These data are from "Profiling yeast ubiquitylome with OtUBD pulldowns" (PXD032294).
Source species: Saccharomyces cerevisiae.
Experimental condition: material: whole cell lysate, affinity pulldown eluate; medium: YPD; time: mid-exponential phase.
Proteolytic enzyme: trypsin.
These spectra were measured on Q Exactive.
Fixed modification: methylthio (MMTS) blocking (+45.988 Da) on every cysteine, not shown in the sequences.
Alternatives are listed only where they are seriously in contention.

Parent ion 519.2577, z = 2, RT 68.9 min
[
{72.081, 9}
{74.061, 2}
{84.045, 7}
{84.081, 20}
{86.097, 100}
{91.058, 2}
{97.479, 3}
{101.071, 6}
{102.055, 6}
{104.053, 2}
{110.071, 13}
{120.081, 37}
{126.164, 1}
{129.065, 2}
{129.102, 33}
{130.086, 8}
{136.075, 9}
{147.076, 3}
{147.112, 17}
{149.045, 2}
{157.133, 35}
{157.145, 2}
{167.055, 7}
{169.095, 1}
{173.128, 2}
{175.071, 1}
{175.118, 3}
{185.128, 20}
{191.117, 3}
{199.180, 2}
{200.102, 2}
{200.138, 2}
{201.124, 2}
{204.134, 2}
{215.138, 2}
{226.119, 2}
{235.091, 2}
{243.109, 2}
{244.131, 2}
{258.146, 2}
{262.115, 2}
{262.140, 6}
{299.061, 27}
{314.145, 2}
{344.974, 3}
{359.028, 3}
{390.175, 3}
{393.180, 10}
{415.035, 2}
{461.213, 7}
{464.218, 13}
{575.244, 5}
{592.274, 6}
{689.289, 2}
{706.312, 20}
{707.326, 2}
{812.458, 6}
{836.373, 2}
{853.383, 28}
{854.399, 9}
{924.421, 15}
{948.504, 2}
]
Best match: LAFNQAMDK
ID confidence: confident, 99%
PTMs: none
Molecular formula: C45H72N12O14S
Explained intensity: 74%
Cleavages seen: 8 of 8
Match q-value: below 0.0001
Protein: Transcription elongation factor SPT6 (SPT6, P23615)
Order taken from the database: none
Ion assignments:
[
{72.081, 9} <?>
{74.061, 2} <?>
{84.045, 7} <imm(Q-NH3)>
{84.081, 20} <imm(K-NH3)>
{86.097, 100} <imm(L/I)>
{91.058, 2} <?>
{97.479, 3} <?>
{101.071, 6} <imm(Q)>
{102.055, 6} <?>
{104.053, 2} <imm(M)>
{110.071, 13} <?>
{120.081, 37} <imm(F)>
{126.164, 1} <?>
{129.065, 2} <?>
{129.102, 33} <y1-H2O+>
{130.086, 8} <y1-NH3+>
{136.075, 9} <?>
{147.076, 3} <?>
{147.112, 17} <y1+>
{149.045, 2} <?>
{157.133, 35} <a2+>
{157.145, 2} <?>
{167.055, 7} <?>
{169.095, 1} <?>
{173.128, 2} <?>
{175.071, 1} <?>
{175.118, 3} <?>
{185.128, 20} <b2+>
{191.117, 3} <?>
{199.180, 2} <?>
{200.102, 2} <internal QA>
{200.138, 2} <?>
{201.124, 2} <?>
{204.134, 2} <?>
{215.138, 2} <?>
{226.119, 2} <?>
{235.091, 2} <?>
{243.109, 2} <internal NQ>
{244.131, 2} <y2-H2O+>
{258.146, 2} <?>
{262.115, 2} <internal FN>
{262.140, 6} <y2+>
{299.061, 27} <?>
{314.145, 2} <internal NQA>
{344.974, 3} <?>
{359.028, 3} <?>
{390.175, 3} <internal FNQ>
{393.180, 10} <y3+>
{415.035, 2} <?>
{461.213, 7} <internal AFNQ>
{464.218, 13} <y4+>
{575.244, 5} <y5-NH3+>
{592.274, 6} <y5+>
{689.289, 2} <y6-NH3+>
{706.312, 20} <y6+>
{707.326, 2} <?>
{812.458, 6} <?>
{836.373, 2} <?>
{853.383, 28} <y7+>
{854.399, 9} <?>
{924.421, 15} <y8+>
{948.504, 2} <?>
]